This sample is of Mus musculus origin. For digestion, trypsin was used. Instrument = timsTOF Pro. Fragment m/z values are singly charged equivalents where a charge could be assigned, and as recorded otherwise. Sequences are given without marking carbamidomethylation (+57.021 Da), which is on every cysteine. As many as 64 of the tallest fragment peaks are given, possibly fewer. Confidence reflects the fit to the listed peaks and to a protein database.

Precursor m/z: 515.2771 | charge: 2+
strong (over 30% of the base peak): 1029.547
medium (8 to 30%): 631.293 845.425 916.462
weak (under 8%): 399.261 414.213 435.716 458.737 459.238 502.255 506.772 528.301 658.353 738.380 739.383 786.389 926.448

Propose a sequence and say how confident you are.
LAK(hib)EEEPK (confidence 0.90)

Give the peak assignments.
m/z 502.255: y4
m/z 631.293: y5
m/z 845.425: y6
m/z 916.462: y7
m/z 458.737: y7^2
m/z 399.261: b3
m/z 528.301: b4
m/z 786.389: b6
m/z 414.213: y6-H2O^2
m/z 1029.547: prec